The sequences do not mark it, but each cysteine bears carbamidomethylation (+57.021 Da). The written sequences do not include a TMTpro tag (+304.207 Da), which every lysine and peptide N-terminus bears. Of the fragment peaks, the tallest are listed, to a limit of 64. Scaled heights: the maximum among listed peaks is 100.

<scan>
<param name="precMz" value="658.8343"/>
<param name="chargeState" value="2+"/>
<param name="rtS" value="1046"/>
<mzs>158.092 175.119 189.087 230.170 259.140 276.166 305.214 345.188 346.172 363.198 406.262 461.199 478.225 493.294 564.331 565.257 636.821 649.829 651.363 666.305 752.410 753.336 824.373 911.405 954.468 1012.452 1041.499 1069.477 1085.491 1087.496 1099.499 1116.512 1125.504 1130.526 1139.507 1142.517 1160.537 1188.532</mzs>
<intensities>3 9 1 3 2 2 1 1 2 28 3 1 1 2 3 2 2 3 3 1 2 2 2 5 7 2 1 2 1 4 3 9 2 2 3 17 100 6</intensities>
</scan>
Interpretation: TSASTSDSTR (0.99)
PTMs: only the fixed ones
Molecular formula: C45[13C]7H90N14[15N]2O23
Calculated monoisotopic mass: 1315.6540 Da
Precursor error: +0.0 ppm
Matched intensity: 35%
Source protein: NEDD8-conjugating enzyme UBE2F (Ube2f, Q9CY34)
Residues: 19-28
Organism: Mus musculus
Order not shown by the fragments: none
Peak labels: 158.09 y1-17, 175.12 y1, 259.14 y2-17, 276.17 y2, 305.21 tag ion, 345.19 y3-18, 346.17 y3-17, 363.20 y3, 406.26 b1, 461.20 y4-17, 478.23 y4, 493.29 b2, 564.33 b3, 565.26 y5, 649.83 parent-18^2, 651.36 b4, 666.31 y6, 752.41 b5, 753.34 y7, 824.37 y8, 911.41 y9, 954.47 b7, 1041.50 b8

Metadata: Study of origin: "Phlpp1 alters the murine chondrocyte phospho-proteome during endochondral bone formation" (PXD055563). In terms of species, the sample is from Mus musculus. Proteins were proteolysed with trypsin. The spectra were recorded on Orbitrap Fusion Lumos.